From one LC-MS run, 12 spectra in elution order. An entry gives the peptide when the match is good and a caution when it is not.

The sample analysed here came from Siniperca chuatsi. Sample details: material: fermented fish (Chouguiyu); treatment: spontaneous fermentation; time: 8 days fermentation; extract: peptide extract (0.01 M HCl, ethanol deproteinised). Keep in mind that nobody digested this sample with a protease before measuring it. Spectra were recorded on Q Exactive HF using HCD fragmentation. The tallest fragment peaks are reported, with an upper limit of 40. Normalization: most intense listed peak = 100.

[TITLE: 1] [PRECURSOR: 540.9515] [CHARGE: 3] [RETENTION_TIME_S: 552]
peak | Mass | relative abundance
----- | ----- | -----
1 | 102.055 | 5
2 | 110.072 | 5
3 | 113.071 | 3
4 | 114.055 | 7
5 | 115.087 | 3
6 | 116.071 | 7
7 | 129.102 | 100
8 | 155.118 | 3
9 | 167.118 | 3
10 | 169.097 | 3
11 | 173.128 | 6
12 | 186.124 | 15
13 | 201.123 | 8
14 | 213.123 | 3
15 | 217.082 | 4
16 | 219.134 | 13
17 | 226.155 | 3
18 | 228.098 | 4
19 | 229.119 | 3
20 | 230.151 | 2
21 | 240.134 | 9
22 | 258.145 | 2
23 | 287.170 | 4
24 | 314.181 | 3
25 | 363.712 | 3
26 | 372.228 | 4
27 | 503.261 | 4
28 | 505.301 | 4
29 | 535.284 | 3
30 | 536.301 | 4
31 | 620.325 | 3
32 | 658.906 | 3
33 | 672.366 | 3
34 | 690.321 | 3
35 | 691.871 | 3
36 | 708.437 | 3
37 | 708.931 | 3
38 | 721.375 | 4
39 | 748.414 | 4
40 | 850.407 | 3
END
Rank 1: KEGGKATVETDTGKTV - good, 90%
Monoisotopic mass: 1619.8366 Da; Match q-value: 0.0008
Peaks accounted for: 102.06 E immonium; 201.12 y2-H2O; 219.13 y2; 230.15 a2; 240.13 b2-H2O; 258.15 b2; 287.17 a3; 314.18 int. GGKA; 505.30 y5; 535.28 p-NH3+++; 620.33 y6; 672.37 b7; 721.38 y7; 850.41 y8

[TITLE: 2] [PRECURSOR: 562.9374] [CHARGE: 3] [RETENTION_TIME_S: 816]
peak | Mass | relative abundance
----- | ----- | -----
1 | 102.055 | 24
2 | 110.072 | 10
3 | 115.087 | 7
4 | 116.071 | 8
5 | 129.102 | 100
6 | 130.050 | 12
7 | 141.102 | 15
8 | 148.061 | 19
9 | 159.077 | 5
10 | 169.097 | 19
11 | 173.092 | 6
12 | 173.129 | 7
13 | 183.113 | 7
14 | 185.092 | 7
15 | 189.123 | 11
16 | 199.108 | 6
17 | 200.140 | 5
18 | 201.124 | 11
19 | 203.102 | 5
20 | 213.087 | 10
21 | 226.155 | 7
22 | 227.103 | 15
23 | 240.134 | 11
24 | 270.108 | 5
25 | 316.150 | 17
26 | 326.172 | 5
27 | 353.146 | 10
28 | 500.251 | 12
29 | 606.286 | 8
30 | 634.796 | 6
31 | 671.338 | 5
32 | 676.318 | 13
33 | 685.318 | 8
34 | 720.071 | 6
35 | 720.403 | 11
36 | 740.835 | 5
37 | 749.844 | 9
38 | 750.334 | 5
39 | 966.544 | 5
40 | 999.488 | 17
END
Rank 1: KQREEQAEPDGTEVA - good, 90%
Monoisotopic mass: 1685.7857 Da; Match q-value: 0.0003
Peaks accounted for: 102.06 E immonium; 189.12 y2; 240.13 b2-NH3; 270.11 int. PDG; 500.25 b8++; 606.29 b10++; 634.80 b11++; 671.34 b5; 676.32 b12-H2O++; 685.32 b12++; 740.84 b13-H2O++; 749.84 b13++; 999.49 b8

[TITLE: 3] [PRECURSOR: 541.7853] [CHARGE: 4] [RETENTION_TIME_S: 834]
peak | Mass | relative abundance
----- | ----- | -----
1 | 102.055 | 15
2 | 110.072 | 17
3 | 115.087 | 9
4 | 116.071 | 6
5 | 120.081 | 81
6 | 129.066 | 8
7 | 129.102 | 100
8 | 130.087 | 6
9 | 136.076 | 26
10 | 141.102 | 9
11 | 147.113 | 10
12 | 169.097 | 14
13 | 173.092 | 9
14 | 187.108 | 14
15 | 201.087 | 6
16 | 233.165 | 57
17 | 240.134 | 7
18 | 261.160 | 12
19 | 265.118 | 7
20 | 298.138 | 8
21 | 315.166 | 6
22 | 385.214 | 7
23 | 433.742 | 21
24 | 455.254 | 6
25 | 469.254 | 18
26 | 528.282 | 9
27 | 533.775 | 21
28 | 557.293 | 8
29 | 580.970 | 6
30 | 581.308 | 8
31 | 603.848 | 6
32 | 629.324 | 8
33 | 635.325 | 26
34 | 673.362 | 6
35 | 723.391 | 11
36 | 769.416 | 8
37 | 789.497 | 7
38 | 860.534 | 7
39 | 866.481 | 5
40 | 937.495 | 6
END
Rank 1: FLYASHGAADEAAASGKKGGKK - good, 90%
Monoisotopic mass: 2163.1073 Da; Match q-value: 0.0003
Peaks accounted for: 102.06 E immonium; 110.07 H immonium; 120.08 F immonium; 129.07 int. GA; 129.10 y1-H2O; 130.09 y1-NH3; 136.08 Y immonium; 147.11 y1; 173.09 int. EA-CO; 201.09 int. EA; 233.17 a2; 261.16 b2; 528.28 y17+++; 557.29 y18+++; 580.97 y19+++; 581.31 y19+++ iso1; 635.33 y20+++; 723.39 y16++; 789.50 y8; 860.53 y9

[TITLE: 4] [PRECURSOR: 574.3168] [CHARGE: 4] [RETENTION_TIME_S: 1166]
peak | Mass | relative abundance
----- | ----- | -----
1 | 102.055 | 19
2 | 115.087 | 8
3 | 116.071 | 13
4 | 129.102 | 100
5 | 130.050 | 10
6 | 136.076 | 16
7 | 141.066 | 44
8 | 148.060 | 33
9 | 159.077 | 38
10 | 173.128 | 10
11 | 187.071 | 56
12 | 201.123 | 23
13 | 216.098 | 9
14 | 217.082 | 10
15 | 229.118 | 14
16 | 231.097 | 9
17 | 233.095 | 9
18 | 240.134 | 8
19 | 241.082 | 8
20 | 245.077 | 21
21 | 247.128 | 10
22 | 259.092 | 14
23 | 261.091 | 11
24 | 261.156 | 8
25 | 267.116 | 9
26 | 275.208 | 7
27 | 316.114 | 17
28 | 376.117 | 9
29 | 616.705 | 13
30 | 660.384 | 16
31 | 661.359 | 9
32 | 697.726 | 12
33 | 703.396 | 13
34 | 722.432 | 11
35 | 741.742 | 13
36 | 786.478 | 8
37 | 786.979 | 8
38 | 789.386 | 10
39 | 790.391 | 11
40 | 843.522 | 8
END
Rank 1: ADEMYLKGKLVKKEGGKATVE - firm, 99%
Monoisotopic mass: 2293.2352 Da; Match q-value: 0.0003
Peaks accounted for: 102.06 E immonium; 130.05 y1-H2O; 136.08 Y immonium; 148.06 y1; 159.08 a2; 173.13 int. TV-CO; 187.07 b2; 201.12 int. TV; 217.08 int. DE-CO; 229.12 y2-H2O; 233.10 int. EM-CO; 245.08 int. DE; 247.13 y2; 261.09 int. EM; 316.11 b3; 376.12 int. DEM; 616.71 y17+++; 660.38 y18+++; 661.36 y7; 703.40 y19+++; 722.43 y14++; 741.74 y20+++; 786.48 y15++; 786.98 y15++ iso1; 790.39 y8

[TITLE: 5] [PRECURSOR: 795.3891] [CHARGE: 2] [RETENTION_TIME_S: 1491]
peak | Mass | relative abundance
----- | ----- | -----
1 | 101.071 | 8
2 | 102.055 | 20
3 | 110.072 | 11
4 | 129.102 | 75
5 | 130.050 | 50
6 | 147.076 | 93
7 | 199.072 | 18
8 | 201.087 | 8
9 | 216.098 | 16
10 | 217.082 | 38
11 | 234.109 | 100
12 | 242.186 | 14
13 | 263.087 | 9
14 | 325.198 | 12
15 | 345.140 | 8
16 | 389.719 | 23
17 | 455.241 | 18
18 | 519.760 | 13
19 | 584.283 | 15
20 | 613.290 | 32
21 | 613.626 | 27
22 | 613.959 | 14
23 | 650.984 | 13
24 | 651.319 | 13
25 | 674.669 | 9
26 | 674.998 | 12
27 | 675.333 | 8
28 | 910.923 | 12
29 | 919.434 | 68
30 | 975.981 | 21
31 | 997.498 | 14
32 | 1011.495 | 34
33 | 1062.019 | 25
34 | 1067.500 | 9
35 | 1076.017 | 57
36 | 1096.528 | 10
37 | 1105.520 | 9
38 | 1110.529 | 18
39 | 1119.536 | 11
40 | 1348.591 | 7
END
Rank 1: LKAGDSDGDGKIGIDE - tentative, 60%
Peaks accounted for: 102.06 E immonium; 130.05 y1-H2O; 242.19 b2; 263.09 y2; 1105.52 y11; 1348.59 y14

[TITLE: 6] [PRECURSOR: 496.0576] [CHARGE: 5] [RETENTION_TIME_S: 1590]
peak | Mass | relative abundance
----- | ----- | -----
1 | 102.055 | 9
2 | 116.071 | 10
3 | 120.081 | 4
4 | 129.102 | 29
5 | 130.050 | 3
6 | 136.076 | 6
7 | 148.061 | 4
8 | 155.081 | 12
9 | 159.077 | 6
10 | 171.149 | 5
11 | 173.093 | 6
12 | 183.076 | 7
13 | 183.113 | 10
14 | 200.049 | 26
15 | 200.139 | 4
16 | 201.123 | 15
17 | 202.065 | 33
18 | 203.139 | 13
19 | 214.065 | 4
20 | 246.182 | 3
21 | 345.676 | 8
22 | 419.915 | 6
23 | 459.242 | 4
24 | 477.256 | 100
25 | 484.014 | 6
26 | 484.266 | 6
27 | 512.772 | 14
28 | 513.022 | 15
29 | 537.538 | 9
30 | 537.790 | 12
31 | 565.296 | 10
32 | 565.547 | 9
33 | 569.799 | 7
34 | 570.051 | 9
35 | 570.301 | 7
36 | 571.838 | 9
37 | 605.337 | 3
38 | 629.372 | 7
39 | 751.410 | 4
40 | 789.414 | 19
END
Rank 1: EAEVDAEQRRGADAVKGVRKYE - tentative, 60%
Peaks accounted for: 102.06 a1; 130.05 y1-H2O; 136.08 Y immonium; 148.06 y1; 173.09 a2; 183.08 b2-H2O; 751.41 y6

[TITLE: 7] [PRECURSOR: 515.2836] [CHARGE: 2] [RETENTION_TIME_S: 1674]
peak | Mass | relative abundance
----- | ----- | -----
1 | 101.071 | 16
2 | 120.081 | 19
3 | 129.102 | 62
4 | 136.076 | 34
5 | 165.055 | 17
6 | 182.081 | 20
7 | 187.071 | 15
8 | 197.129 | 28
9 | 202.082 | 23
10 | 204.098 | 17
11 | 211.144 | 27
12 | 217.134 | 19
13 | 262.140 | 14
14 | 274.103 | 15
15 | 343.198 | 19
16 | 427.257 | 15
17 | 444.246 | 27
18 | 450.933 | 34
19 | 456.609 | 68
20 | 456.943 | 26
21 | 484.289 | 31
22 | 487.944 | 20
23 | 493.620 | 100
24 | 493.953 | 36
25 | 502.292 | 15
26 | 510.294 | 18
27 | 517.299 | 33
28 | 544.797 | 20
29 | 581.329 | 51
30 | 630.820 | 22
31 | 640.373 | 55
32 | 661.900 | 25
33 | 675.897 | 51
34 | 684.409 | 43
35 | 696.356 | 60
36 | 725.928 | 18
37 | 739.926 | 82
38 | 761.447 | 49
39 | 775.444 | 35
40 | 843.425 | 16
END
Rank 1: DKSLPVVSNA - good, 90%
Monoisotopic mass: 1028.5502 Da; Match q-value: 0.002
Peaks accounted for: 187.07 y2-NH3; 204.10 y2; 274.10 y3-NH3; 444.25 b4; 640.37 b6

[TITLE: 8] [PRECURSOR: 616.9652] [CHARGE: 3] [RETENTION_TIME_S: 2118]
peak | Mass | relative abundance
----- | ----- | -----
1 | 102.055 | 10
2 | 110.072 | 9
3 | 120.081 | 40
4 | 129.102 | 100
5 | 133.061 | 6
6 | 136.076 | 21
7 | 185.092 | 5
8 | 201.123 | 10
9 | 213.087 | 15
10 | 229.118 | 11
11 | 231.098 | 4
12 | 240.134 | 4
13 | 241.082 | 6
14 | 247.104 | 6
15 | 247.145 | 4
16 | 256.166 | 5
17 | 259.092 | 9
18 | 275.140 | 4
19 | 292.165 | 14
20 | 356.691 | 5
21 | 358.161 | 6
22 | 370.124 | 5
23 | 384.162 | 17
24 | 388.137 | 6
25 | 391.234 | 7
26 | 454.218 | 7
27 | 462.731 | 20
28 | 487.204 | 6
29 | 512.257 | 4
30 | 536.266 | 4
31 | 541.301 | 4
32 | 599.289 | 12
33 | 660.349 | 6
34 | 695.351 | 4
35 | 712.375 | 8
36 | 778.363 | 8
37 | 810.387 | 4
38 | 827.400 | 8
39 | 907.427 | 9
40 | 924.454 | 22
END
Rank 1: YKVEEEFPDLSKHNN - firm, 99%
Monoisotopic mass: 1847.8690 Da; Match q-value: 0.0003
Peaks accounted for: 102.06 E immonium; 110.07 H immonium; 120.08 F immonium; 133.06 y1; 136.08 Y immonium; 185.09 int. PD-CO; 201.12 int. LS; 213.09 int. PD; 229.12 int. VE; 231.10 int. EE-CO; 241.08 int. EE-H2O; 247.10 y2; 259.09 int. EE; 275.14 b2-NH3; 292.17 b2; 356.69 y6++; 358.16 int. VEE; 370.12 int. EEE-H2O; 384.16 y3; 388.14 int. EEE; 391.23 b3; 454.22 b7-H2O++; 462.73 y8++; 487.20 int. VEEE; 512.26 y4; 536.27 y9++; 541.30 int. PDLSK; 599.29 y5; 695.35 y6-NH3; 712.38 y6; 778.36 b6; 827.40 y7; 907.43 b7-H2O; 924.45 y8

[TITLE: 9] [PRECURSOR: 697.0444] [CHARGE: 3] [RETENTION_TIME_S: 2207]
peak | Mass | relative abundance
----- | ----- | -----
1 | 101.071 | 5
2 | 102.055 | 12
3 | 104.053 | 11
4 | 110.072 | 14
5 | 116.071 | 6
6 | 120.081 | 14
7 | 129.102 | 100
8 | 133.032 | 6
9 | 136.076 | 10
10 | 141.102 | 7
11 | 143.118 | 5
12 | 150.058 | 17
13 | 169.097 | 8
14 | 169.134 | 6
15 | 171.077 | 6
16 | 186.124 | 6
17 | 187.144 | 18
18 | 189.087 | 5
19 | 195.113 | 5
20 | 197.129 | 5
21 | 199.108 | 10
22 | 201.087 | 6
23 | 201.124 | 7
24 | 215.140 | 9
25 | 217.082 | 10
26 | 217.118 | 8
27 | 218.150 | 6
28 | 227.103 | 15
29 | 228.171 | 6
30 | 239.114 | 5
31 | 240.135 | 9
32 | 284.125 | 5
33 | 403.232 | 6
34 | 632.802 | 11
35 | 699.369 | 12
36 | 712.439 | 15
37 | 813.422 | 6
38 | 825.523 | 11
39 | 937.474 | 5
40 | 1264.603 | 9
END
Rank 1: KVLNASVIPEGQFMDNKKA - tentative, 60%
Peaks accounted for: 101.07 Q immonium; 102.06 E immonium; 104.05 M immonium; 120.08 F immonium; 201.12 y2-NH3; 218.15 y2; 228.17 b2; 284.13 int. PEG; 632.80 y11++; 712.44 b7; 825.52 b8; 1264.60 y11

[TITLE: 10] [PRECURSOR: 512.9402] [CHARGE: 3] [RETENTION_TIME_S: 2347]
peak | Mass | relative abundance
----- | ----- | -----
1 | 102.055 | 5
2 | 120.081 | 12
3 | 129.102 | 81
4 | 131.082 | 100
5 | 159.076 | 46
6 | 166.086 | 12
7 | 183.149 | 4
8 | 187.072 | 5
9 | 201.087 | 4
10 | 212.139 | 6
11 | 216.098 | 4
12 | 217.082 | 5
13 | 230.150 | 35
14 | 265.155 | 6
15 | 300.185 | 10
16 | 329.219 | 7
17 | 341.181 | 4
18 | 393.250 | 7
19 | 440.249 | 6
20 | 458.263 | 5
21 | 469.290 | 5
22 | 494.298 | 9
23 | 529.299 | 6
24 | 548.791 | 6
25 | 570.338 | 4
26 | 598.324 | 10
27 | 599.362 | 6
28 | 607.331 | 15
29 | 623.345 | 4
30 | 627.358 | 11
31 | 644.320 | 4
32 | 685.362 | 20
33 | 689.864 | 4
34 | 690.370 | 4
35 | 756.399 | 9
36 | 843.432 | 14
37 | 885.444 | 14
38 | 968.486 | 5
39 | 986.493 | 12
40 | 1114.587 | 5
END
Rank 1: SAGARALTDAETKVF - firm, 99%
Monoisotopic mass: 1535.7944 Da; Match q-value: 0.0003
Peaks accounted for: 102.06 E immonium; 120.08 F immonium; 131.08 a2; 159.08 b2; 166.09 y1; 187.07 int. DA; 201.09 int. AE; 212.14 int. TK-H2O; 216.10 b3; 217.08 int. TD; 230.15 int. TK; 265.16 y2; 329.22 int. TKV; 393.25 y3; 458.26 int. ETKV; 494.30 y4; 599.36 a7; 623.35 y5; 627.36 b7; 689.86 y13++; 690.37 y13++ iso1; 843.43 b9

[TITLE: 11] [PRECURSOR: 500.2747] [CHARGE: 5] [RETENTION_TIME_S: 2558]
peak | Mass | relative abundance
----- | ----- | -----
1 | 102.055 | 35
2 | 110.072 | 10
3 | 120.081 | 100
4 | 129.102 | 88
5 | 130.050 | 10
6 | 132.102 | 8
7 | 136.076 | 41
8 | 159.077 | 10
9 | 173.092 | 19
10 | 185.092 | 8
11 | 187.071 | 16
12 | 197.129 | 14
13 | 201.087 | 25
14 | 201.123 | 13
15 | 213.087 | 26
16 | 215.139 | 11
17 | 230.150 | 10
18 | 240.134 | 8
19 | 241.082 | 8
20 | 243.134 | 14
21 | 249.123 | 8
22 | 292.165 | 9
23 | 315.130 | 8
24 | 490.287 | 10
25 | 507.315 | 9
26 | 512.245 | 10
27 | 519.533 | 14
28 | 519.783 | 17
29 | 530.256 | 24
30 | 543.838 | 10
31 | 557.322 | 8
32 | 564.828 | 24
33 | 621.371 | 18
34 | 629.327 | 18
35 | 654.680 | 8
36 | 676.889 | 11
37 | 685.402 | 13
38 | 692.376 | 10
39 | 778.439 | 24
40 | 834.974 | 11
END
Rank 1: KQADSVAELGEQIDNLQRVKQK - good, 90%
Monoisotopic mass: 2496.3296 Da; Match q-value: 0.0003
Peaks accounted for: 102.06 E immonium; 120.08 b2-H2O++; 129.10 y1-H2O; 240.13 b2-NH3; 315.13 int. QAD; 507.32 y8++; 512.25 b5-H2O; 530.26 b5; 564.83 y9++; 621.37 y10++; 629.33 b6; 676.89 y11-NH3++; 685.40 y11++; 778.44 y13++; 834.97 y14++

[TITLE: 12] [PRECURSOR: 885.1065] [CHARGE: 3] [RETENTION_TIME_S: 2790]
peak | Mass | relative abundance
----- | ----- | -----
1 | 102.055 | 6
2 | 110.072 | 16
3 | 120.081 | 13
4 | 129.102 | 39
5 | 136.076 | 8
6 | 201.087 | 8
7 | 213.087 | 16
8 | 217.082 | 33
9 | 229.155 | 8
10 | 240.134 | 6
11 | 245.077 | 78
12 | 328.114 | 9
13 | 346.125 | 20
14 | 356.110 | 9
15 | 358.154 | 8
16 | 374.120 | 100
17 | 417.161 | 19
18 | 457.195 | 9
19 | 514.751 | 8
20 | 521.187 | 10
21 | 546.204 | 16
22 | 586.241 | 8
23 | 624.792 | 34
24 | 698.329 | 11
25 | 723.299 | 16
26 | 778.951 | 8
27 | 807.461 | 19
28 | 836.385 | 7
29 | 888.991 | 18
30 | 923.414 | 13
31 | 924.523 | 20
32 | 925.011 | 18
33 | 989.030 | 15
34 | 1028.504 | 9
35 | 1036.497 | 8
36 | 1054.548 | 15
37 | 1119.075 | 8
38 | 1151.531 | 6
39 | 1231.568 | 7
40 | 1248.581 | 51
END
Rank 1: [Acetyl]-STDAEMEAYGPAAVYLRKPEKER - good, 90%
Monoisotopic mass: 2652.2854 Da; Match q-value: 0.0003
Peaks accounted for: 102.06 a1; 136.08 Y immonium; 213.09 b2-H2O; 240.13 int. PAA; 328.11 b3-H2O; 346.13 b3; 417.16 b4; 546.20 b5; 778.95 y13++; 807.46 y14++; 888.99 y15++; 989.03 y17++; 1054.55 y18++; 1119.08 y19++